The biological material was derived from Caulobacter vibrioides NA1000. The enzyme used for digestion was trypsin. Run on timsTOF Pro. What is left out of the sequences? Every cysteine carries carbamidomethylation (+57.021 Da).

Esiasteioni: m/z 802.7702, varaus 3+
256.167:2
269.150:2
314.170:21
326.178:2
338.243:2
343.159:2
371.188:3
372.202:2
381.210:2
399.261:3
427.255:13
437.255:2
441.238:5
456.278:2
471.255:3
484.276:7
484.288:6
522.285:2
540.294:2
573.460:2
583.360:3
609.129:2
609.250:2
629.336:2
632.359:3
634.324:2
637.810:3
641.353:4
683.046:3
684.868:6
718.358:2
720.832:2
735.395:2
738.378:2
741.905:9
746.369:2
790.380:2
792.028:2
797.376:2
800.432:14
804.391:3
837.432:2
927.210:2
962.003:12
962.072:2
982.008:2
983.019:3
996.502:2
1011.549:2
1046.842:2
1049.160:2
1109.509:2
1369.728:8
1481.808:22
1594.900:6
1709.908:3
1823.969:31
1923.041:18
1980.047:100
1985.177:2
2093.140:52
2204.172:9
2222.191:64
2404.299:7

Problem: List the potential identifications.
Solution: {"ALEIGVNDILSRPIDPQELSAR": "99%"}

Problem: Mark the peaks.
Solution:
m/z 800.432: y7+
m/z 684.868: y12++
m/z 1481.808: y13+
m/z 1594.900: y14+
m/z 1709.908: y15+
m/z 1823.969: y16+
m/z 1923.041: y17+
m/z 962.003: y17++
m/z 1980.047: y18+
m/z 2093.140: y19+
m/z 2222.191: y20+
m/z 314.170: b3+
m/z 427.255: b4+
m/z 484.276: b5+
m/z 641.353: b12++
m/z 982.008: y18-NH3++
m/z 2204.172: y20-H2O+
m/z 632.359: b12-H2O++
m/z 399.261: a4+
m/z 343.159: internal NDI

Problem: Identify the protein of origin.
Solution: Response regulator PleD (pleD, B8GZM2), residues 243 to 264.

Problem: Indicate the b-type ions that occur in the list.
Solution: b3, b4, b5 and b12.